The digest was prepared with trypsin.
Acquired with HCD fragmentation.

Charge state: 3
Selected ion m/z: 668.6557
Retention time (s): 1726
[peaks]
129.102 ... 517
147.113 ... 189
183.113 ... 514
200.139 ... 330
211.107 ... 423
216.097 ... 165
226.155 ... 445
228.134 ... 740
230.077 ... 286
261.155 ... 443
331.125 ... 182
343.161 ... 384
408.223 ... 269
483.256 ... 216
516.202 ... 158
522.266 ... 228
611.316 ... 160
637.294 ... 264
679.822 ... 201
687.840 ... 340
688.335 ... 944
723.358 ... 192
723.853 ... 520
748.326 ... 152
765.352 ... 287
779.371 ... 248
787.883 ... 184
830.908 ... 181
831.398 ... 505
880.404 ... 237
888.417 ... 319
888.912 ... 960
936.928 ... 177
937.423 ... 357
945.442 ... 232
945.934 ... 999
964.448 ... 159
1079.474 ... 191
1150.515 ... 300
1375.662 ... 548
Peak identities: y1 147.11 | y2 261.16 | y3 408.22 | y4 522.27 | y5 637.29 | y6 765.35 | y8 964.45 | y9 1079.47 | y10 1150.52 | y12 1375.66 | y12^2 688.34 | y13^2 723.85 | y14^2 787.88 | y15^2 831.40 | y16^2 888.91 | y17^2 945.93 | b2 228.13 | b3 343.16 | y1-H2O 129.10 | y6-NH3 748.33 | y12-NH3^2 679.82 | y14-NH3^2 779.37 | y16-NH3^2 880.40 | y17-H2O^2 936.93 | y17-NH3^2 937.42 | b2-NH3 211.11 | a2 200.14 | int(SQ) 216.10 | int(PK) 226.16 | int(ND) 230.08 | int(DSQ) 331.13 | int(PKADA) 483.26 | int(PKADAQ) 611.32
Possible identities:
* LNDSQAPKADAQQN[Deamidated]NFNK: 0.90
* LNDSQAPKADAQQNN[Deamidated]FNK: 0.05
Too few site-determining ions to place the modification firmly.
Modifications: deamidation on N14; Molecular formula: C83H130N26O32; Theoretical neutral mass: 2002.9344 Da; Precursor mass error: +5.4 ppm; Explained intensity: 86%; Bond coverage: 15 of 17